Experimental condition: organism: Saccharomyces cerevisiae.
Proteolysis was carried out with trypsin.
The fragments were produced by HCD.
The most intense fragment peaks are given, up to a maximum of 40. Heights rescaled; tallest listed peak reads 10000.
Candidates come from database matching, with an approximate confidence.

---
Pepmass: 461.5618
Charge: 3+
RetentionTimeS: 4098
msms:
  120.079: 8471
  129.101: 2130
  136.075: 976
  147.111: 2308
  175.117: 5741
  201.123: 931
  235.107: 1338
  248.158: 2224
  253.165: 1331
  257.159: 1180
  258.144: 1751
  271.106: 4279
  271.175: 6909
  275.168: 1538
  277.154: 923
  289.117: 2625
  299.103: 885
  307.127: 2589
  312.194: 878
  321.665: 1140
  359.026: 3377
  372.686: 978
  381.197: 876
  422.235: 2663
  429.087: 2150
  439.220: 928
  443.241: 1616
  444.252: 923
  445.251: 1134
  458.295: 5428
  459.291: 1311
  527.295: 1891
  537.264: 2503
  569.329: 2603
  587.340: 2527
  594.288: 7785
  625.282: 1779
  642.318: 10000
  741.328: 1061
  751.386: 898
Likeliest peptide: IREQDFGN(+0.98)FQK 0.99
Modified residues: deamidation on N8; Chemical formula: C61H91N17O20; Mass error: +0.7 ppm; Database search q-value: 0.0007; Stretches of unproven order: I1-Q4
Ions assigned: 120.079 immonium F, 129.101 y1-H2O, 147.111 y1, 253.165 b2-NH3, 257.159 y2-H2O, 258.144 y2-NH3, 275.168 y2, 321.665 b5++, 422.235 y3, 527.295 b4, 537.264 y4, 594.288 y5, 625.282 b5-NH3, 642.318 b5